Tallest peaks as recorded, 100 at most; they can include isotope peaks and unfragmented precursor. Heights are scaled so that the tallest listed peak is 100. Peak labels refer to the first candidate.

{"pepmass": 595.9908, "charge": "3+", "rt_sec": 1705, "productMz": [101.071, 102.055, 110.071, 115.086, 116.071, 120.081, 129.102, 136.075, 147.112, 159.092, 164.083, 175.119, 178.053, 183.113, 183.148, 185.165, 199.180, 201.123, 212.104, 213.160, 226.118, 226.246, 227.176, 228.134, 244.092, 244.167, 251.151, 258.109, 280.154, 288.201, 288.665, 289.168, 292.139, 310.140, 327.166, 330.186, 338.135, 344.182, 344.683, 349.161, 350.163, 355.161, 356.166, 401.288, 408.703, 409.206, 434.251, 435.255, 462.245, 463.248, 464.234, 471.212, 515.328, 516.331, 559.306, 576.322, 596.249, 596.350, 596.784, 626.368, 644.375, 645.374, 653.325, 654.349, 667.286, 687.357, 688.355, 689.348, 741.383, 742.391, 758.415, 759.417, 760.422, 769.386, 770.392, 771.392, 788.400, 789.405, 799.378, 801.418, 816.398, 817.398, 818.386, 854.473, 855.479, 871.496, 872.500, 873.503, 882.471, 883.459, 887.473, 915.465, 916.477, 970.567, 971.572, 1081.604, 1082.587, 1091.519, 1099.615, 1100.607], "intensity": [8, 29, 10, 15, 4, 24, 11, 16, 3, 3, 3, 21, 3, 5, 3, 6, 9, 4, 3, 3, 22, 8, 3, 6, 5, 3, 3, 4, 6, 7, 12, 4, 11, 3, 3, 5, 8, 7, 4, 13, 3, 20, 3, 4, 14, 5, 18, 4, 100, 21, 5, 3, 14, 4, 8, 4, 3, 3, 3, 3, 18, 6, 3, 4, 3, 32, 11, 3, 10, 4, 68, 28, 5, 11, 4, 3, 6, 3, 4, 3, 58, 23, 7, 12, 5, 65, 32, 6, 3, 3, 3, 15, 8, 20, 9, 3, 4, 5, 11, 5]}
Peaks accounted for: 175.119 is y1 +R; 288.201 is y2 +L; 401.288 is y3 +L; 515.328 is y4 +N; 644.375 is y5 +E; 758.415 is y6 +N; 871.496 is y7 +L; 970.567 is y8 +V; 1099.615 is y9 +E; 164.083 is b1 +[Delta:H(2)C(2)]-H; 292.139 is b2 +Q; 349.161 is b3 +G; 462.245 is b4 +L; 559.306 is b5 +P; 280.154 is b5^2; 687.357 is b6 +Q; 344.182 is b6^2; 816.398 is b7 +E; 408.703 is b7^2; 915.465 is b8 +V; 626.368 is y5-H2O; 741.383 is y6-NH3; 854.473 is y7-NH3; 1081.604 is y9-H2O; 1082.587 is y9-NH3; 654.349 is y11-NH3^2; 799.378 is b7-NH3; 434.251 is a4; 788.400 is a7; 887.473 is a8; 185.165 is int. VL-CO; 199.180 is int. LL-CO; 213.160 is int. VL; 226.118 is int. PQ; 227.176 is int. LL; 228.134 is int. LN; 244.092 is int. NE; 258.109 is int. QE; 355.161 is int. PQE; 101.071 is immonium Q; 102.055 is immonium E; 110.071 is immonium H; 344.683 is b6^2 iso1; 350.163 is b3 iso1; 356.166 is int. PQE iso1; 409.206 is b7^2 iso1; 435.255 is a4 iso1; 463.248 is b4 iso1; 516.331 is y4 iso1; 645.374 is y5 iso1; 688.355 is b6 iso1; 742.391 is y6-NH3 iso1; 759.417 is y6 iso1; 760.422 is y6 iso2; 789.405 is a7 iso1; 817.398 is b7 iso1; 855.479 is y7-NH3 iso1; 872.500 is y7 iso1; 873.503 is y7 iso2; 916.477 is b8 iso1; 971.572 is y8 iso1
Best match: [Delta:H(2)C(2)]-HQGLPQEVLNENLLR 90%
Intensity explained: 80%; Backbone bonds with an ion: 14 of 14; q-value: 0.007; Organism: Bos taurus

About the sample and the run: Organism of origin: Homo sapiens. Conditions of this sample: material: ancient tooth. Proteins were proteolysed with trypsin. The instrument in this experiment was Orbitrap Exploris 480.